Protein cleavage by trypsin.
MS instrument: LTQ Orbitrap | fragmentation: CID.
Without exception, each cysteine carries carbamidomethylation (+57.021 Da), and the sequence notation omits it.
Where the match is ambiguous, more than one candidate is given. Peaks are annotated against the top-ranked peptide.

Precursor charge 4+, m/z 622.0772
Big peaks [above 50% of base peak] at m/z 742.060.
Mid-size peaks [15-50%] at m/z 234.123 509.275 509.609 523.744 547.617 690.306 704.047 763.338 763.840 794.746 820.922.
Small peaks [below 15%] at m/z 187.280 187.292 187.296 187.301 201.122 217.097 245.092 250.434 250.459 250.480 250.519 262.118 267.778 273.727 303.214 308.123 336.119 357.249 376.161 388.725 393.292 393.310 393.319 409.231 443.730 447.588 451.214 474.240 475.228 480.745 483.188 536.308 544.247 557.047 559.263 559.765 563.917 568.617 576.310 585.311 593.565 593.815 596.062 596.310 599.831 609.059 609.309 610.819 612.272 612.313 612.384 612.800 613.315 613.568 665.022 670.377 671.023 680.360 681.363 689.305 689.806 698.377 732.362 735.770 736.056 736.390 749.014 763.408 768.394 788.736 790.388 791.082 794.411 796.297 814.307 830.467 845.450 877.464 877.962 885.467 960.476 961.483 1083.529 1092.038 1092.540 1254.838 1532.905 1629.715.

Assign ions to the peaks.
303.214 -> y2 +KR, 576.310 -> y5 +ASD, 670.377 -> y11²⁺, 763.408 -> y13²⁺ +GE, 509.275 -> y13³⁺, 820.922 -> y14²⁺ +N(+0.98), 547.617 -> y14³⁺, 877.464 -> y15²⁺ +I, 585.311 -> y15³⁺, 671.023 -> y17³⁺ +EK, 704.047 -> y18³⁺ +V, 742.060 -> y19³⁺ +N, 791.082 -> y20³⁺ +F, 593.565 -> y20⁴⁺, 262.118 -> b2 +NF, 376.161 -> b3 +N, 475.228 -> b4 +V, 732.362 -> b6 +EK, 845.450 -> b7 +I, 960.476 -> b8 +N(+0.98), 480.745 -> b8²⁺, 1092.038 -> b19²⁺, 245.092 -> b2-NH3, 1083.529 -> b19-NH3²⁺, 234.123 -> a2, 509.609 -> y13³⁺+i, 593.815 -> y20⁴⁺+i, 877.962 -> y15²⁺+i, 1092.540 -> b19²⁺+i

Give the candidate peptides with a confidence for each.
NFNVEKIN(+0.98)GEWHTIILASDKR
P(correct): 0.99
Also possible: none found